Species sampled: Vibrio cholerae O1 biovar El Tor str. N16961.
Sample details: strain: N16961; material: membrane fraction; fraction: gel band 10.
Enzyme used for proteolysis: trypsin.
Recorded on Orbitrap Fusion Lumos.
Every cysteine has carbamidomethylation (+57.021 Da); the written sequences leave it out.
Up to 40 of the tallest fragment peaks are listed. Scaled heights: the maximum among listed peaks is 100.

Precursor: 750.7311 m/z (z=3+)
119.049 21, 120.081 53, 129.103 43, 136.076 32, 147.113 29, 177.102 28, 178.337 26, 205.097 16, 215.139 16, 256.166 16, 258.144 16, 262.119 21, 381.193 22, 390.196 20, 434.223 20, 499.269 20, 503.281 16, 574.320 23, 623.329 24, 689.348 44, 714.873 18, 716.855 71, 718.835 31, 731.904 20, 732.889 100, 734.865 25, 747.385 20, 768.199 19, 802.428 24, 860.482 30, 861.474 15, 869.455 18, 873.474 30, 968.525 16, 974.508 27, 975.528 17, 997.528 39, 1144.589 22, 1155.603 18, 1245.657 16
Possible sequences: {"GFGFVVIAASQAQTAIDALNEK": "90%"}
Calculated mass: 2249.1692 Da
Share of listed intensity explained: 38%
Species: Vibrio cholerae
Observed mass: 2249.171 Da
Peak labels:
imm(F): 120.081
y1-H2O: 129.103
y1: 147.113
a2: 177.102
b2: 205.097
y2-H2O: 258.144
b3: 262.119
y3: 390.196
y4: 503.281
y5: 574.320
y6: 689.348
y7: 802.428
y8: 873.474
y9: 974.508
y11-H2O: 1155.603
Probably mixed in: AAITFHLDVVSAEK/2 at m/z 750.91, with b3 256.166, y4 434.223, y7 747.385, b8 869.455, b9 968.525, y9 997.528